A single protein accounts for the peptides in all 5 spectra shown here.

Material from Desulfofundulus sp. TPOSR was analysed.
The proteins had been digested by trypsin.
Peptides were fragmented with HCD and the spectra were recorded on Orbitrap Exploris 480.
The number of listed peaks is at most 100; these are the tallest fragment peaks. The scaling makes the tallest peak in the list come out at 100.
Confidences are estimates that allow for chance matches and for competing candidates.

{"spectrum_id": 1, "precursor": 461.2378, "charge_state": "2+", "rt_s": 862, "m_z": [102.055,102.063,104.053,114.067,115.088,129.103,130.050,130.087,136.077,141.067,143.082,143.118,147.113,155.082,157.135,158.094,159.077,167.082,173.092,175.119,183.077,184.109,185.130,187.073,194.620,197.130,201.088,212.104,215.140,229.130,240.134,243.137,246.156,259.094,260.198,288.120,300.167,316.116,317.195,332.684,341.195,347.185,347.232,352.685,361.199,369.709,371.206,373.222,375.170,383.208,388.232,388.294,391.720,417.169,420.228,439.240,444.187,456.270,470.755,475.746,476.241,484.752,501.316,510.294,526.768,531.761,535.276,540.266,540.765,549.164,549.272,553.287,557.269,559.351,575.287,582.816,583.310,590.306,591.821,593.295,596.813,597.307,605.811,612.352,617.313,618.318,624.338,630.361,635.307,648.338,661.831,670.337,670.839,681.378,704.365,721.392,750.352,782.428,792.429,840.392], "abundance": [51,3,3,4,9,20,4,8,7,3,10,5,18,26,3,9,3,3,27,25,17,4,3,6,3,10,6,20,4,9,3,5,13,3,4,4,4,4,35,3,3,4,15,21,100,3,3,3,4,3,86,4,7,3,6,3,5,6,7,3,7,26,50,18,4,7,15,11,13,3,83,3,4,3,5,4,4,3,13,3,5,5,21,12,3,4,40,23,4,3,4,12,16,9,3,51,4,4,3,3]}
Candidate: EAPNYSLK, probability 99%
Marked peaks: 361.199 = y6++ | 102.055 = a1+ | 721.392 = y6+ | 624.338 = y5+ | 173.092 = a2+ | 352.685 = y6-NH3++ | 129.103 = y1-H2O+ | 147.113 = y1+ | 510.294 = y4+ | 183.077 = b2-H2O+ | 347.232 = y3+ | 130.087 = y1-NH3+ | 136.077 = Imm-Y | 201.088 = b2+ | 575.287 = PNYSL internal | 260.198 = y2+ | 375.170 = PNY internal | 704.365 = y6-NH3+ | 792.429 = y7+

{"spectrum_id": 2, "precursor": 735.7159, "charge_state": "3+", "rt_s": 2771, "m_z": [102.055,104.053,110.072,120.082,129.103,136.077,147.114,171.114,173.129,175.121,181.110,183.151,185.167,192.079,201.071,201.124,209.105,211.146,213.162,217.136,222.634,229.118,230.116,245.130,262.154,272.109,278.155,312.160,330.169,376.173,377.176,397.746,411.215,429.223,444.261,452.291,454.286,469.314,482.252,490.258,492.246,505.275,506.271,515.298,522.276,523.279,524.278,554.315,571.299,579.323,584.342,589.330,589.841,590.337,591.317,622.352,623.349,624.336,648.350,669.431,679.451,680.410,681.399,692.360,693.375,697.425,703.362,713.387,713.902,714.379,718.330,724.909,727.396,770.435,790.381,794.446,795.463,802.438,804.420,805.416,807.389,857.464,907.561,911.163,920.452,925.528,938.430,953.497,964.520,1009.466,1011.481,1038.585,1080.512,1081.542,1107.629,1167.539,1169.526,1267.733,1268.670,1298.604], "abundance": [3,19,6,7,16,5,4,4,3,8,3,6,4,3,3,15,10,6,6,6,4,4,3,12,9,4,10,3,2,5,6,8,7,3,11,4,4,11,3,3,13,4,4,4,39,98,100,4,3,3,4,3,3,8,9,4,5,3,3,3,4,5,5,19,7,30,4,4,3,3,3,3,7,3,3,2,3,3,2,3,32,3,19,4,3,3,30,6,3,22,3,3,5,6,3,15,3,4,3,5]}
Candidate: DIKLNIPLMSAAMDTVTESR, probability 99%
Marked peaks: 807.389 = y7+ | 938.430 = y8+ | 697.425 = b6+ | 1009.466 = y9+ | 692.360 = y6+ | 104.053 = Imm-M | 907.561 = b8+ | 201.124 = a2+ | 1167.539 = y11+ | 492.246 = y4+ | 245.130 = y2-NH3+ | 469.314 = IKLN internal | 591.317 = y5+ | 262.154 = y2+ | 590.337 = b11-NH3++ | 175.121 = y1+ | 397.746 = b7++ | 1298.604 = y12+ | 1080.512 = y10+ | 680.410 = b6-NH3+ | 452.291 = b4-H2O+ | 584.342 = b5+ | 554.315 = b10-H2O++ | 1267.733 = b12+ | 454.286 = b8++ | 229.118 = b2+ | 1038.585 = b9+ | 857.464 = b16++ | 669.431 = a6+ | 230.116 = SAA internal | 589.841 = b11-H2O++ | 429.223 = PLMS internal | 1107.629 = b10-H2O+ | 102.055 = Imm-E | 330.169 = VTE internal

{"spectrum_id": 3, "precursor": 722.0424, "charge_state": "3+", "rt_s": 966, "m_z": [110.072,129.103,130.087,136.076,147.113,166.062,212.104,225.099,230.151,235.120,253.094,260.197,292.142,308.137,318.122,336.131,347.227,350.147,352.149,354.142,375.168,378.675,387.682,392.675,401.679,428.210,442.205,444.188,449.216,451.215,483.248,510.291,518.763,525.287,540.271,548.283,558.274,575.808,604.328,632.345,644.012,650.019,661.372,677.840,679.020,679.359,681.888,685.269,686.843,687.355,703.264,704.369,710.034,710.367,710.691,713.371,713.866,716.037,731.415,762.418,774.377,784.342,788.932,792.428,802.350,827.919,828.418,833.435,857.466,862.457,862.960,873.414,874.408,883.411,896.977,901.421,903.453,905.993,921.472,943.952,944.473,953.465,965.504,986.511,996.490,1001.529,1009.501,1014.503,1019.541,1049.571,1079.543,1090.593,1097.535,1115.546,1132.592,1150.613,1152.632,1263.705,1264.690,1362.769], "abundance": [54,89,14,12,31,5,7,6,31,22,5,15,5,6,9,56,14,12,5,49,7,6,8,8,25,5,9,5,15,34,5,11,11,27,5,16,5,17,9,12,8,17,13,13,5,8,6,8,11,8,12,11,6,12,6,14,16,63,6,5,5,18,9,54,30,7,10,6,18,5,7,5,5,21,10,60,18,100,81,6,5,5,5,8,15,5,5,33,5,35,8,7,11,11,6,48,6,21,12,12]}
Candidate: ESHPHDVVITKEAPNYSLK, probability 99%
Marked peaks: 905.993 = y16++ | 129.103 = y1-H2O+ | 921.472 = y8+ | 716.037 = p-H2O+++ | 901.421 = b8+ | 336.131 = b3-H2O+ | 110.072 = Imm-H | 792.428 = y7+ | 354.142 = b3+ | 1150.613 = y10+ | 1049.571 = y9+ | 451.215 = b8++ | 1014.503 = b9+ | 230.151 = TK internal | 147.113 = y1+ | 802.350 = b7+ | 525.287 = y9++ | 401.679 = b7++ | 235.120 = HP internal | 1263.705 = y11+ | 883.411 = b8-H2O+ | 857.466 = y15++ | 903.453 = y8-H2O+ | 784.342 = b7-H2O+ | 650.019 = y17+++ | 575.808 = y10++ | 713.866 = b13-NH3++ | 548.283 = PHDVV internal | 449.216 = PHDV internal | 996.490 = b9-H2O+ | 260.197 = y2+ | 347.227 = y3+ | 130.087 = y1-NH3+ | 713.371 = b13-H2O++ | 661.372 = PHDVVI internal | 677.840 = b12-H2O++ | 136.076 = Imm-Y | 632.345 = y11++ | 1362.769 = y12+ | 350.147 = PHD internal | 704.369 = y6-NH3+ | 1097.535 = b10-H2O+ | 510.291 = y4+ | 686.843 = b12++ | 1115.546 = b10+ | 828.418 = b15++ M+1 | 896.977 = y16-H2O++ | 788.932 = y14++ | 442.205 = b8-H2O++ | 604.328 = y16+++ | 392.675 = b7-H2O++ | 685.269 = b6-H2O+ | 986.511 = a9+ | 827.919 = b15++ | 375.168 = PNY internal | 212.104 = PN internal | 943.952 = b17-H2O++ | 731.415 = y13++ | 225.099 = SH internal | 1132.592 = y10-H2O+ | 681.888 = y12++ | 253.094 = HD internal | 352.149 = b6++ | 1009.501 = b18++ | 558.274 = b10++ | 965.504 = y17-H2O++

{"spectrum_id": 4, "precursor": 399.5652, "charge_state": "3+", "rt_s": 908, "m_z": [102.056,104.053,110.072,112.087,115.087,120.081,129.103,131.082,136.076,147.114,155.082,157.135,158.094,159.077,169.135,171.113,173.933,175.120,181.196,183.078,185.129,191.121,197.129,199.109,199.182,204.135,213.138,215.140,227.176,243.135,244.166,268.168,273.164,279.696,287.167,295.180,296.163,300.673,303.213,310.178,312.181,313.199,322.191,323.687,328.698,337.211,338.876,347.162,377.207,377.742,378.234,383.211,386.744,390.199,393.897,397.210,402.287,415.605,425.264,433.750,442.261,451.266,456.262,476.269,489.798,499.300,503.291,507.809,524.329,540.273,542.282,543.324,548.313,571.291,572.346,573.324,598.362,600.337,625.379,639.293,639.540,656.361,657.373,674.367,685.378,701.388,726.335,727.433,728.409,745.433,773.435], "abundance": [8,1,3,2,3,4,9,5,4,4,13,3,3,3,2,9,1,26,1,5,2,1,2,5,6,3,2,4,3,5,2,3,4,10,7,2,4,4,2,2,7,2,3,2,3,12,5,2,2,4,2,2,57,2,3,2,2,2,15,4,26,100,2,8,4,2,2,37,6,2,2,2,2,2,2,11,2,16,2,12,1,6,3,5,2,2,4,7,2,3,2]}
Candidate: [Gln->pyro-Glu]-QALEVDRVKR, probability 99%
Marked peaks: 451.266 = y7++ | 386.744 = y6++ | 507.809 = y8++ | 442.261 = y7-H2O++ | 175.120 = y1+ | 155.082 = a2+ | 337.211 = y5++ | 639.293 = b6+ | 279.696 = y4++ | 102.056 = Imm-E | 338.876 = y8+++ | 183.078 = b2+ | 243.135 = LE internal | 377.742 = y6-H2O++ | 215.140 = LE-CO internal | 296.163 = b3+ | 268.168 = a3+ | 328.698 = y5-NH3++ | 158.094 = y1-NH3+ | 157.135 = AL-CO internal | 112.087 = Imm-R-NH3 | 499.300 = y8-NH3++ | 543.324 = y9++ | 378.234 = y6-NH3++ | 185.129 = AL internal | 303.213 = y2+ | 402.287 = y3+

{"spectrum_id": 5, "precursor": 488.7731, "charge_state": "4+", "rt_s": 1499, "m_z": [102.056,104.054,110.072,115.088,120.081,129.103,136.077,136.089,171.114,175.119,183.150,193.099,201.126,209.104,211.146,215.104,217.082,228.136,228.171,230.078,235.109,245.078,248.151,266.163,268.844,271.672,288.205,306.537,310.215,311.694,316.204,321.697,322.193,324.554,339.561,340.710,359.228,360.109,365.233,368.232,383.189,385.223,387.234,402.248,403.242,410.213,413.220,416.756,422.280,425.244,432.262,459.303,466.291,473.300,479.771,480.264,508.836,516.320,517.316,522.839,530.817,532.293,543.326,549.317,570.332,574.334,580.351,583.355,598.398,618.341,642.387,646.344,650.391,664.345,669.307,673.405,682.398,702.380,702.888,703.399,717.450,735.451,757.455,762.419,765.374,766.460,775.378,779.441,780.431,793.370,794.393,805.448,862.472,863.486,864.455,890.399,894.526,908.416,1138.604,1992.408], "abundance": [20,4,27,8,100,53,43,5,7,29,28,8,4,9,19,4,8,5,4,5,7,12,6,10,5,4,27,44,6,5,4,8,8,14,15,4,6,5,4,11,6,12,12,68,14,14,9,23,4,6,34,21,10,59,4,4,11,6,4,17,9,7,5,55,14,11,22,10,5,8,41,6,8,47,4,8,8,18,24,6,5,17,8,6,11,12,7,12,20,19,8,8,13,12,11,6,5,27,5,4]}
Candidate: HKVEKLPIVDEDFNLR, probability 98%
Marked peaks: 120.081 = Imm-F | 402.248 = y3+ | 473.300 = b8++ | 549.317 = y4+ | 664.345 = y5+ | 175.119 = y1+ | 183.150 = LP-CO internal | 908.416 = y7+ | 288.205 = y2+ | 110.072 = Imm-H | 702.888 = b12++ M+1 | 416.756 = b7++ | 580.351 = b10++ | 102.056 = Imm-E | 211.146 = LP internal | 702.380 = b12++ | 735.451 = b6+ | 522.839 = b9++ | 387.234 = b10+++ | 245.078 = DE internal | 385.223 = y3-NH3+ | 368.232 = b6++ | 266.163 = b2+ | 217.082 = DE-CO internal | 775.378 = y6-H2O+ | 532.293 = y4-NH3+ | 425.244 = PIVD internal | 890.399 = y7-H2O+ | 248.151 = b2-H2O+ | 310.215 = PIV internal | 359.228 = b6-H2O++ | 717.450 = b6-H2O+ | 228.136 = NL internal | 669.307 = PIVDED internal | 215.104 = VD internal | 228.171 = KV internal | 365.233 = b3+

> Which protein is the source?
Inosine-5'-monophosphate dehydrogenase (guaB, A0A1M6CIL3, Desulfofundulus thermosubterraneus).

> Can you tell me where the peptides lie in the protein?
DIKLNIPLMSAAMDTVTESR (40-59), QALEVDRVKR (82-91), HKVEKLPIVDEDFNLR (179-194), ESHPHDVVITKEAPNYSLK (468-486), EAPNYSLK (479-486).

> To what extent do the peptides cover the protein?
The sequence coverage is 65 of 486 residues, equal to 13%.